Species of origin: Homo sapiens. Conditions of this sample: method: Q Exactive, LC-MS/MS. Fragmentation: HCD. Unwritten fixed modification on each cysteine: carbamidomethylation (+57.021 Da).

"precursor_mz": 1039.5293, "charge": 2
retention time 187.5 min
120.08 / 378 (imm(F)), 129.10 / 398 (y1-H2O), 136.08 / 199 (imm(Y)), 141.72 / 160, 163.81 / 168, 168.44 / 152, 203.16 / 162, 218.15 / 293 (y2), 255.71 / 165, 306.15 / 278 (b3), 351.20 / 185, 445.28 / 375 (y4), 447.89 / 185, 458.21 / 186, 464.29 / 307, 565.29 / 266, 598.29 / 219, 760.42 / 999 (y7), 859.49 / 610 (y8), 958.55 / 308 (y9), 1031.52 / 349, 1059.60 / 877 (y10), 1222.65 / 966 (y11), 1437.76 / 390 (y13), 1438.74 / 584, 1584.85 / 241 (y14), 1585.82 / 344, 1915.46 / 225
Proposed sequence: FGTSTFSQYTVVSDINLAK
Probability: 99%
Molecular formula: C94H144N22O31
Calculated mass: 2077.0368 Da
Protein match: All-trans-retinol dehydrogenase [NAD(+)] ADH4 (ADH4, P08319)
Position in protein: 147-165
Precursor neutral mass: 2077.044 Da